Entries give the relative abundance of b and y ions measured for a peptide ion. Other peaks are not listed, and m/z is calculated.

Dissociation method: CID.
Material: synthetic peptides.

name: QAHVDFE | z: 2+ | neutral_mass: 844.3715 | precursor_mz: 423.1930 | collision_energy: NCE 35
      M/Z    Height Annotation
   148.06        56        y1
   200.10         7        b2
   276.13         6    b5(2+)
   295.13        51        y2
   323.65         9    y5(2+)
   337.16        11        b3
   349.67        25    b6(2+)
   359.16        18    y6(2+)
   410.16        22        y3
   436.23        11        b4
   509.22         9        y4
   551.26        65        b5
   646.28        29        y5
   698.33       100        b6
   717.32         3        y6
$$$$

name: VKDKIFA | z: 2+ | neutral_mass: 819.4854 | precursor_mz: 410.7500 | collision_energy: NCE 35
      M/Z    Height Annotation
   228.17        16        b2
   237.12        13        y2
   292.69         1    b5(2+)
   297.17        18    y5(2+)
   343.20        10        b3
   350.21         3        y3
   361.22        69    y6(2+)
   366.23        44    b6(2+)
   471.29         4        b4
   478.30         5        y4
   584.38        12        b5
   593.33       100        y5
   721.42        12        y6
   731.45         5        b6
$$$$

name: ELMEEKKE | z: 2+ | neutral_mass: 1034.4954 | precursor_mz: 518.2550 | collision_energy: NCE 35
      M/Z    Height Annotation
   148.06         6        y1
   243.13        34        b2
   276.16        37        y2
   331.67         8    y5(2+)
   374.17         8        b3
   380.68         2    b6(2+)
   397.19        70    y6(2+)
   404.25        87        y3
   444.73        50    b7(2+)
   453.73        93    y7(2+)
   503.22        18        b4
   533.29        42        y4
   632.26        25        b5
   662.34        61        y5
   760.35         7        b6
   793.38       100        y6
   888.45        27        b7
   906.46         2        y7
$$$$